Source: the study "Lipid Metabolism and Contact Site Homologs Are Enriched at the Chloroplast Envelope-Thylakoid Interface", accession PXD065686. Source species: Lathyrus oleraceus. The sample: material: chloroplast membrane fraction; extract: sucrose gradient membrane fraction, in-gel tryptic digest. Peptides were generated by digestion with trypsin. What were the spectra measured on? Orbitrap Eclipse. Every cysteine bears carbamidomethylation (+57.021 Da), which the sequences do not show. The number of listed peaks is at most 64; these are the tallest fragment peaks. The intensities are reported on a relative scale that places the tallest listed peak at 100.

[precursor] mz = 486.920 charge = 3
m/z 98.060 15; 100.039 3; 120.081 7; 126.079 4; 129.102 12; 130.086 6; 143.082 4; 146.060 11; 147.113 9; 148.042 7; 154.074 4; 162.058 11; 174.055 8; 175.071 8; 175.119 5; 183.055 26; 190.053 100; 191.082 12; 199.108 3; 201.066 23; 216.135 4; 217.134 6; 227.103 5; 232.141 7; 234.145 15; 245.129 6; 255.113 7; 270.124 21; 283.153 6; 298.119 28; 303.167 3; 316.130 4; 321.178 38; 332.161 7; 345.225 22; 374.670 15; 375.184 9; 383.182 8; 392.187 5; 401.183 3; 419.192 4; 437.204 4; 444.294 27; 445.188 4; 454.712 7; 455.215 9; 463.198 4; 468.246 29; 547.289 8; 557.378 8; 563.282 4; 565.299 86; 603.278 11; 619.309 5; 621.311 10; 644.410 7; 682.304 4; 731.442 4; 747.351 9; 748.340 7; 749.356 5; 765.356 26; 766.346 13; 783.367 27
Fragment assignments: y1 +R (175.119), y2 +G (232.141), y3 +I (345.225), y4 +V (444.294), y5 +L (557.378), y6 +S (644.410), y7 +S (731.442), a2 (175.071)
Best match: DSPELDASSLVIGR (90%)
Modified residues: none | Chemical formula: C61H103N17O24 | Calculated monoisotopic mass: 1457.7362 Da | Share of listed intensity explained: 11% | Bonds covered: 7 of 13 | Order not shown by the fragments: D1-A7